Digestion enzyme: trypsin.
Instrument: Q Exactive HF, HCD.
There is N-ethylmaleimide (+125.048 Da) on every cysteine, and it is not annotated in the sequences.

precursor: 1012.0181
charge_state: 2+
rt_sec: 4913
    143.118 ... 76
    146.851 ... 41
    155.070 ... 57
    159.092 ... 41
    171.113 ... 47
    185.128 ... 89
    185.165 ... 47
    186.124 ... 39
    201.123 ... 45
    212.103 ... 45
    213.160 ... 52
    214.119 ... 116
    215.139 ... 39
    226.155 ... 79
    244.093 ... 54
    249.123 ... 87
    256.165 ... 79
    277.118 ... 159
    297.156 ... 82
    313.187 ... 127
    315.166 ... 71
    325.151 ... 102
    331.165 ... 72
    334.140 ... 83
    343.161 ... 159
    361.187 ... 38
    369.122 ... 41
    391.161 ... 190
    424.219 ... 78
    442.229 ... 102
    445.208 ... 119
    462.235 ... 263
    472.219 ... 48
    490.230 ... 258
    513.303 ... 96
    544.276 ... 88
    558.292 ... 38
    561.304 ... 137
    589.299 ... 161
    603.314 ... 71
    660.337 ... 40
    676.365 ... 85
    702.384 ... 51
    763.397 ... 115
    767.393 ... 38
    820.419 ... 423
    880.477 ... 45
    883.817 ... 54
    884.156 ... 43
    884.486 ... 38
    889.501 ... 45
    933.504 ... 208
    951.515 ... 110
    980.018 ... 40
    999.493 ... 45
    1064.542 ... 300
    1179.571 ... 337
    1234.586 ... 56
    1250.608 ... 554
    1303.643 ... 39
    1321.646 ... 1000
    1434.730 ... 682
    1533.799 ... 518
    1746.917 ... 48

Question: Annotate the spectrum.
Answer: internal-LG-28 = 143.12, internal-LG = 171.11, y1 = 185.13, internal-VI-28 = 185.17, internal-SL = 201.12, internal-VI = 213.16, internal-GGV = 214.12, internal-EGG = 244.09, a2 = 249.12, y2 = 256.17, b2 = 277.12, internal-GGVV = 313.19, b3 = 334.14, internal-EGGV = 343.16, b4 = 391.16, a5 = 462.24, b5-18 = 472.22, b5 = 490.23, y5 = 513.30, a6 = 561.30, b6 = 589.30, y6 = 676.37, b7 = 702.38, y7 = 763.40, y8 = 820.42, y9 = 933.50, y10 = 1064.54, y11 = 1179.57, y12 = 1250.61, y13-18 = 1303.64, y13 = 1321.65, y14 = 1434.73, y15 = 1533.80, y18 = 1746.92

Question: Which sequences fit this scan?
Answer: FEGGVVIAADMLGSYGSLAR[+10.0083] (99%)

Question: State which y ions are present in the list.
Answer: y1, y2, y5, y6, y7, y8, y9, y10, y11, y12, y13, y14, y15 and y18.